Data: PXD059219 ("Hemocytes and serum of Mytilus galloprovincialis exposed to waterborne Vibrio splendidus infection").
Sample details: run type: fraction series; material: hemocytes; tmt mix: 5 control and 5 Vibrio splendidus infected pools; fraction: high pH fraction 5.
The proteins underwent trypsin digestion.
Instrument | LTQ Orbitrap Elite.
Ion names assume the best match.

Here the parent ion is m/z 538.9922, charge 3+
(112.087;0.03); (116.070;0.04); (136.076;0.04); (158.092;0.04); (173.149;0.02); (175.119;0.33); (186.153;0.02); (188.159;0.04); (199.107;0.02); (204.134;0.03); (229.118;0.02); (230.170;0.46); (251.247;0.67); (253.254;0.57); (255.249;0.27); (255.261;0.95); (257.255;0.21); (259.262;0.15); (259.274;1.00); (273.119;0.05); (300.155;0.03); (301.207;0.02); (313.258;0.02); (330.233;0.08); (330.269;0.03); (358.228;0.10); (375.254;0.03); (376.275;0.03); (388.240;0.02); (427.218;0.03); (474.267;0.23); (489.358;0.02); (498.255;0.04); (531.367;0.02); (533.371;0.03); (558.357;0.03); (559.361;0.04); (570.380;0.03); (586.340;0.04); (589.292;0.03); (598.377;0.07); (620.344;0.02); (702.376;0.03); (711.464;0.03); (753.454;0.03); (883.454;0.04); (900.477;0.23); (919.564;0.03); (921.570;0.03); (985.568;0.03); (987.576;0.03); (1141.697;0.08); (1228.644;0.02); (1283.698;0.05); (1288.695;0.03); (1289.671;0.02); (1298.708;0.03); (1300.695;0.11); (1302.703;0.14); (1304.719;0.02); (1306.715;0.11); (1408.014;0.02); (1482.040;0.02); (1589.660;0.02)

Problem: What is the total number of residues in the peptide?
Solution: Peptide length = 10 residues.

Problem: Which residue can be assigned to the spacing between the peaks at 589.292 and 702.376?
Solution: The spacing of 113.084 matches leucine or isoleucine (L/I), whose residue mass is 113.084.

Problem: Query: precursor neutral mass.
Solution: Multiplying (m/z − 1.00728) by 3 gives a neutral mass of 1613.955 Da.

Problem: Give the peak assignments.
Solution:
imm R-NH3	112.09
y1-NH3	158.09
y1	175.12
intact tag	230.17
y2-NH3	273.12
a1	330.23
b1	358.23
y4	474.27
y5	589.29
y6	702.38
y8-NH3	883.45
y8	900.48
b6	1141.70

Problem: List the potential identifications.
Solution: [+229.1629]-QK[+229.1629]PTLDAIDR (firm, 99%)

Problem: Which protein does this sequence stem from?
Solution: Transglutaminase-like domain-containing protein (MGAL_10B086807, A0A8B6H439), residues 638 to 647.

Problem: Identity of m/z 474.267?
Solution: Ion: y4. m/z: 474.267. Corresponds to the last 4 residues (AIDR), charge 1+.